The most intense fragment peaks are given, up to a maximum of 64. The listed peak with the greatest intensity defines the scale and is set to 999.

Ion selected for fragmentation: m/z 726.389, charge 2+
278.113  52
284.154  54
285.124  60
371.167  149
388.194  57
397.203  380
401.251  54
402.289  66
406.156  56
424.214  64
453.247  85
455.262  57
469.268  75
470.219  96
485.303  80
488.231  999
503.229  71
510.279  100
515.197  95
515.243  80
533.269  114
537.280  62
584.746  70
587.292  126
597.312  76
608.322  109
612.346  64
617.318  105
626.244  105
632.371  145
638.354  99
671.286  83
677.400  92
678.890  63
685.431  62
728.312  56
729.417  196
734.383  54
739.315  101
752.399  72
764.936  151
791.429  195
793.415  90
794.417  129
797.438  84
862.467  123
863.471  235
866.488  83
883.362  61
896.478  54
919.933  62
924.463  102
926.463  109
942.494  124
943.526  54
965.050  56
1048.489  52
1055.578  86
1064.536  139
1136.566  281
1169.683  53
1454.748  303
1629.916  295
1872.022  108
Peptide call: (+26.02)-EQLIQNLVPEDK, probability 90%
Modified residues: an acetaldehyde adduct on the N-terminus
Calculated monoisotopic mass: 1450.7668 Da
Explained intensity: 21%
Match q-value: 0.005
From protein: L-lactate dehydrogenase C chain (Ldhc, P00342)
Neutral mass: 1450.763 Da
Order not fixed by the main ion series: E1-L3, L7-V8, P9-K12
Interpreted peaks:
278.113  52 (?)
284.154  54 (?)
285.124  60 (?)
371.167  149 (?)
388.194  57 (?)
397.203  380 (?)
401.251  54 (?)
402.289  66 (?)
406.156  56 (?)
424.214  64 (?)
453.247  85 (?)
455.262  57 (int QNLV)
469.268  75 (?)
470.219  96 (y4-H2O)
485.303  80 (?)
488.231  999 (y4)
503.229  71 (?)
510.279  100 (?)
515.197  95 (?)
515.243  80 (?)
533.269  114 (?)
537.280  62 (?)
584.746  70 (?)
587.292  126 (?)
597.312  76 (?)
608.322  109 (?)
612.346  64 (?)
617.318  105 (?)
626.244  105 (?)
632.371  145 (?)
638.354  99 (b5)
671.286  83 (?)
677.400  92 (?)
678.890  63 (?)
685.431  62 (?)
728.312  56 (?)
729.417  196 (?)
734.383  54 (b6-H2O)
739.315  101 (?)
752.399  72 (b6)
764.936  151 (?)
791.429  195 (?)
793.415  90 (?)
794.417  129 (?)
797.438  84 (?)
862.467  123 (?)
863.471  235 (?)
866.488  83 (?)
883.362  61 (?)
896.478  54 (?)
919.933  62 (?)
924.463  102 (?)
926.463  109 (?)
942.494  124 (y8)
943.526  54 (?)
965.050  56 (?)
1048.489  52 (?)
1055.578  86 (y9)
1064.536  139 (?)
1136.566  281 (?)
1169.683  53 (?)
1454.748  303 (?)
1629.916  295 (?)
1872.022  108 (?)

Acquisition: The specimen is from Mus musculus. Sample details: material: sperm from caudal epididymis; time: 8 weeks old; multiplexed genotypes: Tmem232 knockout and wild type. Proteins were digested with trypsin. Mass spectrometer used: timsTOF Pro. Processing: isotope clusters collapsed and converted to charge 1; other peaks left as measured.